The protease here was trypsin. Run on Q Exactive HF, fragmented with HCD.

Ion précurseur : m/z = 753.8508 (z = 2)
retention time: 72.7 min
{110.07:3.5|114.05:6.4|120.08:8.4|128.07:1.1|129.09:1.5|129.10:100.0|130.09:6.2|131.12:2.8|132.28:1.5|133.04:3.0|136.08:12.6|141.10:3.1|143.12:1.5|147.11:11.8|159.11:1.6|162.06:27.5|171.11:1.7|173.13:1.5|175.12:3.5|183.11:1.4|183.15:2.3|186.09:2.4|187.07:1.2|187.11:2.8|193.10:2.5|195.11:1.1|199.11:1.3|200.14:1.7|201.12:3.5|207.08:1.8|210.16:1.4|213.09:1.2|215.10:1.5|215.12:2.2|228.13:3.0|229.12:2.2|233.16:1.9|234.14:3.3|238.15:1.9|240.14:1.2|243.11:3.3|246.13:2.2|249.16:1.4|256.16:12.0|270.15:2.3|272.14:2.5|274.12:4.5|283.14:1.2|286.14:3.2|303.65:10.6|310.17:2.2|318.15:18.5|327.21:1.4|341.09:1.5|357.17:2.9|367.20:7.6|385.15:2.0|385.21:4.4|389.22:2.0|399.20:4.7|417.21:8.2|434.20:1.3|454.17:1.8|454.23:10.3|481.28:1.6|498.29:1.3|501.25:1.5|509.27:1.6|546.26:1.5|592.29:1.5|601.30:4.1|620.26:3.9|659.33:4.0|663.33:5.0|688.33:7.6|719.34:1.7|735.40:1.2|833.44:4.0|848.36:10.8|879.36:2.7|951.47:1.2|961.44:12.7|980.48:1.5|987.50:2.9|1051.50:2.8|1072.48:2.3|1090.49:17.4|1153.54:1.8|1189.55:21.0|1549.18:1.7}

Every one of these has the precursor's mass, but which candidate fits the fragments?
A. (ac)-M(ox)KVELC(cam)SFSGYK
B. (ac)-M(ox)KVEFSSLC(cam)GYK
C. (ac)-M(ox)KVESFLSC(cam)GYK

Option A, (ac)-M(ox)KVELC(cam)SFSGYK.

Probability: 98%
Peak annotations: 120.08 [immonium F]; 129.10 [y1-H2O]; 130.09 [y1-NH3]; 133.04 [immonium C(cam)]; 136.08 [immonium Y]; 147.11 [y1]; 162.06 [a1]; 201.12 [internal-VE-CO]; 229.12 [internal-VE]; 246.13 [internal-LC(cam)-CO]; 274.12 [internal-LC(cam)]; 310.17 [y2]; 318.15 [b2]; 367.20 [y3]; 389.22 [a3]; 399.20 [b3-H2O]; 417.21 [b3]; 454.23 [y4]; 546.26 [b4]; 601.30 [y5]; 659.33 [b5]; 688.33 [y6]; 848.36 [y7]; 961.44 [y8]; 1072.48 [y9-H2O]; 1090.49 [y9]; 1189.55 [y10]